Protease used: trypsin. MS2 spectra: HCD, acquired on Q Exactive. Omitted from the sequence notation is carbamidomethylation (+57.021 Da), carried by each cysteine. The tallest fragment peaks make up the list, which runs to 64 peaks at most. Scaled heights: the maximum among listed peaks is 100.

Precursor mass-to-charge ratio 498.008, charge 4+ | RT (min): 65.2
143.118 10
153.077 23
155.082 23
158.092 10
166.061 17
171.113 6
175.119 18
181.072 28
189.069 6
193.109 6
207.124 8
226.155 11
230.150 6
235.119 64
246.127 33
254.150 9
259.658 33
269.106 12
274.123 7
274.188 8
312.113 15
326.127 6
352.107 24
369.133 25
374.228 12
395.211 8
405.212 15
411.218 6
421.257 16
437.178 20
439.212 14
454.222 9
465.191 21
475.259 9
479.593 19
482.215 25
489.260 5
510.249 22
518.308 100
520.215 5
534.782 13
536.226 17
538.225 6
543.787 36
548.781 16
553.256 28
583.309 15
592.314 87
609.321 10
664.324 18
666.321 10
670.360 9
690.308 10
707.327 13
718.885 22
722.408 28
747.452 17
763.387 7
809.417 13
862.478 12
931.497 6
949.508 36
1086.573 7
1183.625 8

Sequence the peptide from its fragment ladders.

From precursor m/z 498.008 and charge 4+, the neutral mass comes to 1988.003 Da.

y series from the C-terminal end, starting value H2O + H+ (19.018):
y1 175.119: +156.101 = R
y2 274.188: +99.069 = V
y3 421.257: +147.069 = F
y4 518.308: +97.051 = P
y6 747.452: +229.144 = a gap that may be K + T (this step gives no order)
y7 862.478: +115.026 = D
y8 949.508: +87.030 = S
y9 1086.573: +137.065 = H
y10 1183.625: +97.052 = P
What remains between the final y ion and the whole peptide (MH+)? 805.39 = an open gap

Here is the b series, read from the N-terminus and starting from a proton (1.007):
b1 181.072: +180.065 = H with the terminal +43.01
b2 312.113: +131.041 = M
b3 369.133: +57.020 = G
b4 482.215: +113.082 = L/I
b5 553.256: +71.041 = A
b7 707.327: +154.071 = a gap that may be G + P (this step gives no order)

b 707.327 plus y 1183.625 differs from the neutral mass plus two protons by 99.07 = V

That gives [Carbamyl]-HMGLA<gap 154.071>VPHSD<gap 229.144>PFVR; these steps do not settle the rest. L is written for L/I.

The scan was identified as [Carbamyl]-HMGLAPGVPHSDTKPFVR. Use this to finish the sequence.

154.071: PG, 154.074 by calculation
229.144: TK, 229.143 by calculation
The peptide's calculated mass is 1988.005 Da.

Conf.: 0.90
Fragment annotation: {"143.118": "int. GL-CO", "153.077": "a1", "155.082": "int. PG", "158.092": "y1-NH3", "171.113": "int. GL", "175.119": "y1", "181.072": "b1", "189.069": "int. MG", "207.124": "int. PH-CO", "226.155": "int. KP", "230.150": "int. TK", "235.119": "int. PH", "254.150": "int. PGV", "259.658": "y4 2+", "274.188": "y2", "312.113": "b2", "369.133": "b3", "374.228": "y6 2+", "395.211": "y10 3+", "421.257": "y3", "437.178": "int. PHSD", "454.222": "a4", "475.259": "y8 2+", "479.593": "y13 3+", "482.215": "b4", "518.308": "y4", "534.782": "y9-H2O 2+", "538.225": "int. PHSDT", "543.787": "y9 2+", "553.256": "b5", "583.309": "y10-H2O 2+", "592.314": "y10 2+", "666.321": "int. PHSDTK", "670.360": "y12 2+", "707.327": "b7", "718.885": "y13 2+", "747.452": "y6", "862.478": "y7", "931.497": "y8-H2O", "949.508": "y8", "1086.573": "y9", "1183.625": "y10"}